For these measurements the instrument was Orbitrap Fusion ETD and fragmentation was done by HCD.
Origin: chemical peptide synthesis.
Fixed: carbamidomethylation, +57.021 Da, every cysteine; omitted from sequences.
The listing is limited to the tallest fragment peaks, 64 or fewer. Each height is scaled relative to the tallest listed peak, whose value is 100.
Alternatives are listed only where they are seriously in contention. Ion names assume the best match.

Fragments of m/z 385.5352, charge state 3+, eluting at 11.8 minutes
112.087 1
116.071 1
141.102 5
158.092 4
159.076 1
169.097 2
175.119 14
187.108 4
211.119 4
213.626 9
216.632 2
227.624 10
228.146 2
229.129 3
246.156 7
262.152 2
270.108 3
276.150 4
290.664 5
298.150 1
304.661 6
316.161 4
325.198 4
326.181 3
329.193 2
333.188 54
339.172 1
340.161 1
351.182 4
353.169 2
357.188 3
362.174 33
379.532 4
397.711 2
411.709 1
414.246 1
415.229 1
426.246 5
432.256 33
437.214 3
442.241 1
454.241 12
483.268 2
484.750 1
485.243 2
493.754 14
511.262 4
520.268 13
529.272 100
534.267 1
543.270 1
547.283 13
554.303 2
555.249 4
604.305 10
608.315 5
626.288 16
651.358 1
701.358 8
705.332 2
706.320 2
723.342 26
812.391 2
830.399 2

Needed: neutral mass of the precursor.
Take the m/z, subtract 1.00728, multiply what remains by 3, and you get 1153.584 Da.

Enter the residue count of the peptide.
Residue count: 10.

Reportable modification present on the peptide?
None to report.

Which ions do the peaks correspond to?
175.119 [y1], 262.152 [y2], 547.283 [y4], 604.305 [y5], 701.358 [y6], 351.182 [y6^2+], 830.399 [y7], 325.198 [b3], 454.241 [b4], 608.315 [b6], 158.092 [y1-17], 529.272 [y4-18], 812.391 [y7-18], 437.214 [b4-17], 534.267 [b5-17], 379.532 [prec-18^3+], 112.087 [imm. R-17]

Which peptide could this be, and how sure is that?
1. QVPEPGERSR (0.98)

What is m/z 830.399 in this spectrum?
For m/z 830.399, the assignment is y7: the last 7 residues (EPGERSR), charge 1+.

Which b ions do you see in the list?
b3, b4 and b6.

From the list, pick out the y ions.
y1, y2, y4, y5, y6 and y7.